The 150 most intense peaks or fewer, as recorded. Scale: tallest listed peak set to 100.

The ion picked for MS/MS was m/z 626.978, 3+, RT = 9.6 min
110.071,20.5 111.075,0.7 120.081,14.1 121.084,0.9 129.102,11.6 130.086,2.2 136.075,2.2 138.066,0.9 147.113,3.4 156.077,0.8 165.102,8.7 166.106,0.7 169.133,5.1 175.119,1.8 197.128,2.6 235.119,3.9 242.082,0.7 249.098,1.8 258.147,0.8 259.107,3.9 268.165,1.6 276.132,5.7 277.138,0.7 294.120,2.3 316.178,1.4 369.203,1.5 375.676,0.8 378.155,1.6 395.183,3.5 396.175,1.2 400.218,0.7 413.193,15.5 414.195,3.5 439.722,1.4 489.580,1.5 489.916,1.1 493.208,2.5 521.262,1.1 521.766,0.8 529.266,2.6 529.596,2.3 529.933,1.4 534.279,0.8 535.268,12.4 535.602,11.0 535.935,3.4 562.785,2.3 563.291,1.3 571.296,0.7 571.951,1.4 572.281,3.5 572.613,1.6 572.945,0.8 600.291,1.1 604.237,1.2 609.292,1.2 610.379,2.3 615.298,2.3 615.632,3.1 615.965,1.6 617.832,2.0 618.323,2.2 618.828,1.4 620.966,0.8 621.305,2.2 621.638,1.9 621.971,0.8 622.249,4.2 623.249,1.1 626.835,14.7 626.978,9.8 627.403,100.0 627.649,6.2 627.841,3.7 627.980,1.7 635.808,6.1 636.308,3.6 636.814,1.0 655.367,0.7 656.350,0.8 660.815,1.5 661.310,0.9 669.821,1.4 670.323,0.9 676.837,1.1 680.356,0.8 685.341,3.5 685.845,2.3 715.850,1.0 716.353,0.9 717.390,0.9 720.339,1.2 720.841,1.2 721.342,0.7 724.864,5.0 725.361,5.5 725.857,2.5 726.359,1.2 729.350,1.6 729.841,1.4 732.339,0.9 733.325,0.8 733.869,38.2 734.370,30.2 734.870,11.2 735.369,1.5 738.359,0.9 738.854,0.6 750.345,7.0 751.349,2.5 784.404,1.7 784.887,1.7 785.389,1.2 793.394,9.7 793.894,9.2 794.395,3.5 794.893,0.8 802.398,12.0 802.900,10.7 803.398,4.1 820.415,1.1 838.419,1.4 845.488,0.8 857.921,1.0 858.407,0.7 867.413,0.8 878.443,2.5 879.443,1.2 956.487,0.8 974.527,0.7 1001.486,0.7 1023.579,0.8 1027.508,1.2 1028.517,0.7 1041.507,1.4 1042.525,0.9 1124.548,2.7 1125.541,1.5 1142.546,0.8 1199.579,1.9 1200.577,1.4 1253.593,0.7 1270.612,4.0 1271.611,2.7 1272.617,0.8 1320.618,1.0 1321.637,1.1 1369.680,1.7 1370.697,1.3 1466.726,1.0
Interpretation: FQHPVAGTYKKECNEK (near certain)
Formula: C83H127N23O25S | Cleavages seen: 13 of 15 | Precursor neutral mass: 1877.912 Da
Fragment annotation:
* 147.113 = y1
* 493.208 = y4
* 622.249 = y5
* 750.345 = y6
* 375.676 = y6²⁺
* 878.443 = y7
* 439.722 = y7²⁺
* 1041.507 = y8
* 521.262 = y8²⁺
* 1142.546 = y9
* 1199.579 = y10
* 600.291 = y10²⁺
* 1270.612 = y11
* 635.808 = y11²⁺
* 1369.680 = y12
* 685.341 = y12²⁺
* 1466.726 = y13
* 733.869 = y13²⁺
* 489.580 = y13³⁺
* 535.268 = y14³⁺
* 276.132 = b2
* 413.193 = b3
* 680.356 = b6
* 838.419 = b8
* 1001.486 = b9
* 802.398 = b14²⁺
* 129.102 = y1-H2O
* 130.086 = y1-NH3
* 258.147 = y2-H2O
* 604.237 = y5-H2O
* 732.339 = y6-H2O
* 733.325 = y6-NH3
* 1124.548 = y9-H2O
* 1253.593 = y11-NH3
* 676.837 = y12-NH3²⁺
* 724.864 = y13-H2O²⁺
* 725.361 = y13-NH3²⁺
* 259.107 = b2-NH3
* 395.183 = b3-H2O
* 720.339 = b7-NH3
* 820.415 = b8-H2O
* 793.394 = b14-H2O²⁺
* 858.407 = b15-NH3²⁺
* 620.966 = parent-H2O³⁺
* 621.305 = parent-NH3³⁺
* 626.978 = parent³⁺
* 169.133 = PV-CO internal
* 197.128 = PV internal
* 235.119 = HP internal
* 268.165 = PVA internal
* 110.071 = imm(H)
* 120.081 = imm(F)
* 136.075 = imm(Y)
* 111.075 = imm(H)+i
* 121.084 = imm(F)+i
* 277.138 = b2+i
* 414.195 = b3+i
* 489.916 = y13³⁺+i
* 521.766 = y8²⁺+i
* 535.602 = y14³⁺+i
* 535.935 = y14³⁺+2i
* 621.638 = parent-NH3³⁺+i
* 621.971 = parent-NH3³⁺+2i
* 623.249 = y5+i
* 636.308 = y11²⁺+i
* 636.814 = y11²⁺+2i
* 685.845 = y12²⁺+i
* 721.342 = b7-NH3+i
* 725.857 = y13-NH3²⁺+i
* 726.359 = y13-NH3²⁺+2i
* 734.370 = y13²⁺+i
* 734.870 = y13²⁺+2i
* 735.369 = y13²⁺+3i
* 751.349 = y6+i
* 793.894 = b14-H2O²⁺+i
* 794.395 = b14-H2O²⁺+2i
* 794.893 = b14-H2O²⁺+3i
* 802.900 = b14²⁺+i
* 803.398 = b14²⁺+2i
* 879.443 = y7+i
* 1200.577 = y10+i
* 1271.611 = y11+i
* 1272.617 = y11+2i

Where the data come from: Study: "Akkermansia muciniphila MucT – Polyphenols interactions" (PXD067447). This one is from Akkermansia muciniphila ATCC BAA-835. Recorded for this sample: strain: MucT (ATCC BAA-835); material: cells; medium: basal medium; treatment: vehicle control; time: 21 h. The peptides result from digestion with trypsin. Note that the data were acquired on Orbitrap Exploris 480 with HCD fragmentation.